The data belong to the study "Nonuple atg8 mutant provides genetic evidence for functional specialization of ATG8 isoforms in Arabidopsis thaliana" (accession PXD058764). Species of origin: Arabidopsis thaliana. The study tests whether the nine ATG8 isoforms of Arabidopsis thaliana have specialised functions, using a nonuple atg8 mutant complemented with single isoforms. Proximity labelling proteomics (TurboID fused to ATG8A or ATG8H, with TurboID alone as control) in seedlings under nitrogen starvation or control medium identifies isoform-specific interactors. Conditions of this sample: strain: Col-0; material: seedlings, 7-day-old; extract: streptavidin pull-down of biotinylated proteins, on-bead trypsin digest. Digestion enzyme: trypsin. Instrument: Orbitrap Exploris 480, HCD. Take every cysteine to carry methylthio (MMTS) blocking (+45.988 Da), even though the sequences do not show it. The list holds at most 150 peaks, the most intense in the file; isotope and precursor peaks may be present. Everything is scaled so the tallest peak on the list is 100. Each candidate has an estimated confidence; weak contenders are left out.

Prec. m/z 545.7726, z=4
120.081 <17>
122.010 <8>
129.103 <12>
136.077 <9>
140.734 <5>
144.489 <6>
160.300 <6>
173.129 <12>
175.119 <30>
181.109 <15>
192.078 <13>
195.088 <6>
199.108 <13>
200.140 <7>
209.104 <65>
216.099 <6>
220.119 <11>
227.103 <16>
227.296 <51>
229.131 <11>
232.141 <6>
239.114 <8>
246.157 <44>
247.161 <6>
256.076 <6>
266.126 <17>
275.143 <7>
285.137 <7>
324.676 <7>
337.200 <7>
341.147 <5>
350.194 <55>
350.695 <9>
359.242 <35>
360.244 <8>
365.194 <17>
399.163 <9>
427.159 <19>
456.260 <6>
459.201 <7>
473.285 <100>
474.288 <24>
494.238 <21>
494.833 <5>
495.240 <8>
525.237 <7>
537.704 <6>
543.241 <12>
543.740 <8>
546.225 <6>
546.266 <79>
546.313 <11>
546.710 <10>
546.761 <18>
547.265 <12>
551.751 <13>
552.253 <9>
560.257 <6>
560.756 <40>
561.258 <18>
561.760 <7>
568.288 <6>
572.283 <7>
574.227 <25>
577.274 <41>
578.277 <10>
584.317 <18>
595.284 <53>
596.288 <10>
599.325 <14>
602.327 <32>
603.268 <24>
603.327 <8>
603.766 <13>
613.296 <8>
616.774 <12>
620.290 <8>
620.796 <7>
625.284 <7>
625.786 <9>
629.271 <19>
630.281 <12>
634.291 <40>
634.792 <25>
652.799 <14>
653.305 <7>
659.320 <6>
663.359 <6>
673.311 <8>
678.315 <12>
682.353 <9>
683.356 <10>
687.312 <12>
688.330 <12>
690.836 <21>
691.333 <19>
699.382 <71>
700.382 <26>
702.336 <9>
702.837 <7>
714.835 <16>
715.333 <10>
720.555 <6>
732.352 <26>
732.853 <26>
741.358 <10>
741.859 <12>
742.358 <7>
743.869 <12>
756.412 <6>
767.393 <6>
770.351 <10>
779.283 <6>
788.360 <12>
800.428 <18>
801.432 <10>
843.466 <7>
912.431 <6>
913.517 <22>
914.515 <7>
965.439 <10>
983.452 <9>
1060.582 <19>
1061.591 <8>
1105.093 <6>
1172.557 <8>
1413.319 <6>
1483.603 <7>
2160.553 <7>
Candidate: AHGVETVDSSHFITPENIAR (0.99)
PTMs: none; Formula: C94H146N28O32; Error: -2.1 ppm; Share of listed intensity explained: 63%; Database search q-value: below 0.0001; Observed mass: 2179.061 Da; Stretches of unproven order: A1-H2, D8-S10
Interpreted peaks: 473.285: y4, 699.382: y6, 209.104: b2, 350.194: y6 2+, 595.284: b6, 246.157: y2, 577.274: b6-H2O, 634.291: b12 2+, 560.756: b11 2+, 359.242: y3, 602.327: y5, 175.119: y1, 700.382: y6 isotope, 732.352: b14-H2O 2+, 732.853: b14-H2O 2+ isotope, 634.792: b12 2+ isotope, 474.288: y4 isotope, 913.517: y8, 494.238: b5, 690.836: b13 2+, 427.159: internal-DSSH, 1060.582: y9, 691.333: b13 2+ isotope, 584.317: y5-H2O, 800.428: y7, 561.258: b11 2+ isotope, 365.194: b4, 266.126: b3, 120.081: immonium F, 227.103: internal-PE, 181.109: a2, 599.325: y10 2+, 199.108: internal-TP, 551.751: b11-H2O 2+, 741.859: b14 2+ isotope, 743.869: y13 2+, 229.131: y2-NH3, 596.288: b6 isotope, 578.277: b6-H2O isotope, 801.432: y7 isotope, 965.439: b10-H2O, 741.358: b14 2+, 983.452: b10, 682.353: y6-NH3, 625.786: b12-H2O 2+ isotope, 552.253: b11-H2O 2+ isotope, 350.695: y6 2+ isotope, 1061.591: y9 isotope, 603.327: y5 isotope, 495.240: b5 isotope, 360.244: y3 isotope, 561.760: b11 2+ 2nd isotope, 742.358: b14 2+ 2nd isotope, 625.284: b12-H2O 2+, 285.137: internal-HF, 914.515: y8 isotope, 337.200: a4, 459.201: internal-SSHF, 247.161: y2 isotope, 456.260: y4-NH3, 195.088: internal-HG, 341.147: internal-PEN